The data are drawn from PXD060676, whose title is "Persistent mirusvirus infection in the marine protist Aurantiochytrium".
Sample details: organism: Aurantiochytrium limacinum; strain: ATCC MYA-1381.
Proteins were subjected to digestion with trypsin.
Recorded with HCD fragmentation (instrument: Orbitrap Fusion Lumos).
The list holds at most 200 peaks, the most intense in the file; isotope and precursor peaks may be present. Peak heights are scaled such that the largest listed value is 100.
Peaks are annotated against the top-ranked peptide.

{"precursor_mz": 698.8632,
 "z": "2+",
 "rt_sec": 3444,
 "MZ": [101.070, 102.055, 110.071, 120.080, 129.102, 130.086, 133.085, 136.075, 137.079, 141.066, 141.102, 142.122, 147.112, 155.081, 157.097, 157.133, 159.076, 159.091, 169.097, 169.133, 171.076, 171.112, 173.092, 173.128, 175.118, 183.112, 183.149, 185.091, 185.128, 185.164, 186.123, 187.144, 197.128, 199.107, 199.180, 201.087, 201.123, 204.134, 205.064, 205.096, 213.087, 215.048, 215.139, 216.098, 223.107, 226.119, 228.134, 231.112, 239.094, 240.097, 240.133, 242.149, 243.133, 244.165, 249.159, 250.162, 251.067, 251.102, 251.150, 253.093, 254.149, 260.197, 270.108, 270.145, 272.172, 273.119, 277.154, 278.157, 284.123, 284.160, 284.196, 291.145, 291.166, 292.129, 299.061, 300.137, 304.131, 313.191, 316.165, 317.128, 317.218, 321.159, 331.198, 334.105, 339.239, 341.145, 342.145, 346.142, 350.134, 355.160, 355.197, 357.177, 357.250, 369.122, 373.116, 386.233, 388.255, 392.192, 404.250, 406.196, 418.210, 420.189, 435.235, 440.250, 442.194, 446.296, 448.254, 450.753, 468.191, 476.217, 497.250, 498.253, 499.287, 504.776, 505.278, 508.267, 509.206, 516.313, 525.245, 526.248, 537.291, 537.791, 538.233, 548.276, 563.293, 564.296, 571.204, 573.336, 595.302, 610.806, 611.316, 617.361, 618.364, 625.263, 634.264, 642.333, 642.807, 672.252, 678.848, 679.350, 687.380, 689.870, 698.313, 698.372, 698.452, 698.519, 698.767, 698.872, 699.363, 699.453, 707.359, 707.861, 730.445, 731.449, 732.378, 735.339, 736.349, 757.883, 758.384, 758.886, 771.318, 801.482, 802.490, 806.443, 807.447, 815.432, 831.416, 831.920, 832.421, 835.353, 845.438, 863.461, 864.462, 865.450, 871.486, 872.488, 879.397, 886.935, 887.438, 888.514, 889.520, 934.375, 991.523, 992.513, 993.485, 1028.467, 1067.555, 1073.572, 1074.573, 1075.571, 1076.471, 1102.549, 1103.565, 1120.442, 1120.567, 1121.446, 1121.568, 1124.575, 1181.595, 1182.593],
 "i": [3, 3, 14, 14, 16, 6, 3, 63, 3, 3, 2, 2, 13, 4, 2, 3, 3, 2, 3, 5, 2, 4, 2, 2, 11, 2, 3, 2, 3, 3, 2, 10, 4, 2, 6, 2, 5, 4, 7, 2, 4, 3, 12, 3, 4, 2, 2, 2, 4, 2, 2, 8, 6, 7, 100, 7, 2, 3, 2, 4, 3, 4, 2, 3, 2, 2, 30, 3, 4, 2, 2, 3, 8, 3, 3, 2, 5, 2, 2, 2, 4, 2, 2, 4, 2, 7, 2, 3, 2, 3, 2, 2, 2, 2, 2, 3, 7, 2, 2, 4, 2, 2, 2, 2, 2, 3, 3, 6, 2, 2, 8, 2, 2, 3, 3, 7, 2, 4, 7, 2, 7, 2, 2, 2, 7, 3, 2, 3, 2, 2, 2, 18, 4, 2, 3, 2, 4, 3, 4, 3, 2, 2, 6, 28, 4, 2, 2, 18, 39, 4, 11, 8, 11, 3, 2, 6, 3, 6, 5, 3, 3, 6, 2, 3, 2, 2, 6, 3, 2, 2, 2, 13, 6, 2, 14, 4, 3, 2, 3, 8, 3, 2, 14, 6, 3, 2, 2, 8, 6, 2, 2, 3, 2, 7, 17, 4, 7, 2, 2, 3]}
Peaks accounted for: {"147.112": "y1 +K", "260.197": "y2 +L", "317.218": "y3 +G", "388.255": "y4 +A", "516.313": "y5 +Q", "617.361": "y6 +T", "730.445": "y7 +L", "801.482": "y8 +A", "888.514": "y9 +S", "991.523": "y10 +C", "1120.567": "y11 +E", "277.154": "b2 +YL", "406.196": "b3 +E", "509.206": "b4 +C", "129.102": "y1-H2O", "130.086": "y1-NH3", "499.287": "y5-NH3", "871.486": "y9-NH3", "1102.549": "y11-H2O", "249.159": "a2", "141.066": "SA-H2O internal", "157.133": "AL-CO internal", "159.076": "SA internal", "171.112": "GL internal", "185.128": "AL internal", "187.144": "LT-CO internal", "197.128": "LT-H2O internal", "215.139": "LT internal", "242.149": "AGL internal", "243.133": "LE internal", "346.142": "LEC internal", "101.070": "immonium Q", "102.055": "immonium E", "136.075": "immonium Y", "137.079": "immonium Y 13C", "250.162": "a2 13C", "278.157": "b2 13C", "618.364": "y6 13C", "731.449": "y7 13C", "802.490": "y8 13C", "872.488": "y9-NH3 13C", "889.520": "y9 13C", "1121.568": "y11 13C"}
Interpretation: YLECSALTQAGLK
Conf.: 99%
Mods: none; Formula: C61H101N15O20S; Precursor mass error: +3.6 ppm; Explained intensity: 42%; Cleavages seen: 11 of 12